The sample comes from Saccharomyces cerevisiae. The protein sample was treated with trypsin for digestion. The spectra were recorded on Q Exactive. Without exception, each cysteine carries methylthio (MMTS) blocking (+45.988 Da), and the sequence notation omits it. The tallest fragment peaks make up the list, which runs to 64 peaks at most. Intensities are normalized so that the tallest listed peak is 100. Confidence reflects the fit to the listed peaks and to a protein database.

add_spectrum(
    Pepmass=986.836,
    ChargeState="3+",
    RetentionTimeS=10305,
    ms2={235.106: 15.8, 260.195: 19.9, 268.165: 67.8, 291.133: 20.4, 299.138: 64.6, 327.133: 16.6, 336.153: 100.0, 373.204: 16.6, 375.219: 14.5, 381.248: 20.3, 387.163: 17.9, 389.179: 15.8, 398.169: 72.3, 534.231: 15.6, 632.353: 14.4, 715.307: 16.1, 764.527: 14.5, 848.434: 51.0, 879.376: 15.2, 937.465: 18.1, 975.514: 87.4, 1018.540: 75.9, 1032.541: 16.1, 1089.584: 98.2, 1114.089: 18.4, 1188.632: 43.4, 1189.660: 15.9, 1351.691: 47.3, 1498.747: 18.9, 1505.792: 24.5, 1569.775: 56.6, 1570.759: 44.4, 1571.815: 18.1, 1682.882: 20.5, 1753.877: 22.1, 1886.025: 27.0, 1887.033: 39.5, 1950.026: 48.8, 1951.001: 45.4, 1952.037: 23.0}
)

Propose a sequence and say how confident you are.
TAYYSFYLPVALAM[Oxidation]YVAGITDEKDLK [firm]

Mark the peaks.
235.106  int. AY
260.195  y2
268.165  int. PVA
299.138  int. YY-CO
327.133  int. YY
336.153  b3
375.219  y3
381.248  int. LPVA
398.169  int. AYY
632.353  y5
715.307  b6-H2O
848.434  y7
975.514  y18++
1018.540  y9
1089.584  y10
1188.632  y11
1351.691  y12
1498.747  y13
1569.775  y14
1682.882  y15
1753.877  y16
1886.025  y18-CH4SO
1887.033  y18-CH4SO M+1
1950.026  y18

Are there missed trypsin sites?
1 in total, after K23.

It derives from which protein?
Farnesyl pyrophosphate synthase (ERG20, P08524), residues 198 to 223.

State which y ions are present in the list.
y2, y3, y5, y7, y9, y10, y11, y12, y13, y14, y15, y16 and y18.

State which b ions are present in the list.
b3.